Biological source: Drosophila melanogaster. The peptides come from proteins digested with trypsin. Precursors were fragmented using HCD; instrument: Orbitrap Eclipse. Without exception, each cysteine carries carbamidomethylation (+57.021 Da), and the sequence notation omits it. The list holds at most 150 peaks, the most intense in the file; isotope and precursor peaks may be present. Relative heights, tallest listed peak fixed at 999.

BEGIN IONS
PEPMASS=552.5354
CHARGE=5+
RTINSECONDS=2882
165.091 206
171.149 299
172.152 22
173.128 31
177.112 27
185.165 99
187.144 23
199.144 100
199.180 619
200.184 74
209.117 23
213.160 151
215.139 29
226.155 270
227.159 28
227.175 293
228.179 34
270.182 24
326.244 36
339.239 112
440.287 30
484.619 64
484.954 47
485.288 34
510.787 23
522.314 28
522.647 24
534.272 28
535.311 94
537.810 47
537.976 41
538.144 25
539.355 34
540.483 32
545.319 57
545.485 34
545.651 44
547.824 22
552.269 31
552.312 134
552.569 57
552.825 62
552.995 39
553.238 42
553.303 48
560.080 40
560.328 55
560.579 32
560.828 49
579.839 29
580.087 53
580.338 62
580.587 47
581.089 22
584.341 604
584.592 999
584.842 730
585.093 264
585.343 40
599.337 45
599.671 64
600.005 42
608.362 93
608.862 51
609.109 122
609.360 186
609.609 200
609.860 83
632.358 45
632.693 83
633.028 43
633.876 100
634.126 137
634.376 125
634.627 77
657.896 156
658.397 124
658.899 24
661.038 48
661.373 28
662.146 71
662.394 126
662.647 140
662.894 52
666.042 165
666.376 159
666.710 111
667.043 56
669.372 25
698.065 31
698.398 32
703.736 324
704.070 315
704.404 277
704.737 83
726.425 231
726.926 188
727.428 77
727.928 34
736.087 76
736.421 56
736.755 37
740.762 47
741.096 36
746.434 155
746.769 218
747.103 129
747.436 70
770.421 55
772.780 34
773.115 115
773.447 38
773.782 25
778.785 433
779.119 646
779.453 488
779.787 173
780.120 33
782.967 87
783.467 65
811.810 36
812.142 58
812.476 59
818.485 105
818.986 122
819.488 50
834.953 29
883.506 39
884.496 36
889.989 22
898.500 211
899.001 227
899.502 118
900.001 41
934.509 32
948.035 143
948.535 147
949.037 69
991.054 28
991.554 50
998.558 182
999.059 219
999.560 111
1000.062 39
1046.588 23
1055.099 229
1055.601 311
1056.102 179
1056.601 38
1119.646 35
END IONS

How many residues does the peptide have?
Number of residues: 24.

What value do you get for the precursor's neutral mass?
2757.641 Da; that is (m/z − 1.00728) times 5.

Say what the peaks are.
y3++ = 187.144, y10++ = 608.362, y11++ = 657.896, y12++ = 726.425, y12+++ = 484.619, y13++ = 782.967, y13+++ = 522.314, y14++ = 818.485, y15++ = 898.500, y15+++ = 599.337, y16++ = 948.035, y16+++ = 632.358, y17++ = 998.558, y17+++ = 666.042, y18++ = 1055.099, y18+++ = 703.736, y19+++ = 746.434, y20+++ = 778.785, y21+++ = 811.810, b2 = 227.175, b3 = 326.244, y15-NH3++ = 889.989, y18-NH3++ = 1046.588, a2 = 199.180, int PKL = 339.239, int PKLT = 440.287, int PKLTV = 539.355, a2 isotope = 200.184, b2 isotope = 228.179, y12+++ isotope = 484.954, y12+++ 2nd isotope = 485.288, y13+++ isotope = 522.647, y15+++ isotope = 599.671, y15+++ 2nd isotope = 600.005, y10++ isotope = 608.862, y16+++ isotope = 632.693, y16+++ 2nd isotope = 633.028, y11++ isotope = 658.397, y11++ 2nd isotope = 658.899, y17+++ isotope = 666.376, y17+++ 2nd isotope = 666.710, y17+++ 3rd isotope = 667.043, y18+++ isotope = 704.070, y18+++ 2nd isotope = 704.404, y18+++ 3rd isotope = 704.737, y12++ isotope = 726.926, y12++ 2nd isotope = 727.428, y12++ 3rd isotope = 727.928, y19+++ isotope = 746.769, y19+++ 2nd isotope = 747.103, y19+++ 3rd isotope = 747.436, y20+++ isotope = 779.119, y20+++ 2nd isotope = 779.453, y20+++ 3rd isotope = 779.787, y13++ isotope = 783.467, y21+++ isotope = 812.142, y21+++ 2nd isotope = 812.476, y14++ isotope = 818.986, y14++ 2nd isotope = 819.488, y15++ isotope = 899.001, y15++ 2nd isotope = 899.502, y15++ 3rd isotope = 900.001, y16++ isotope = 948.535, y16++ 2nd isotope = 949.037, y17++ isotope = 999.059, y17++ 2nd isotope = 999.560, y17++ 3rd isotope = 1000.062, y18++ isotope = 1055.601, y18++ 2nd isotope = 1056.102, y18++ 3rd isotope = 1056.601

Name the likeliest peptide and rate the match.
LLVVPKLTVCALHVTQTARERILK [99%]

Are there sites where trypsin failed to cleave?
The count is 3, after K6, R19 and R21.

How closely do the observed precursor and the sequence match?
Expected m/z 552.5356; deviation -0.3 ppm.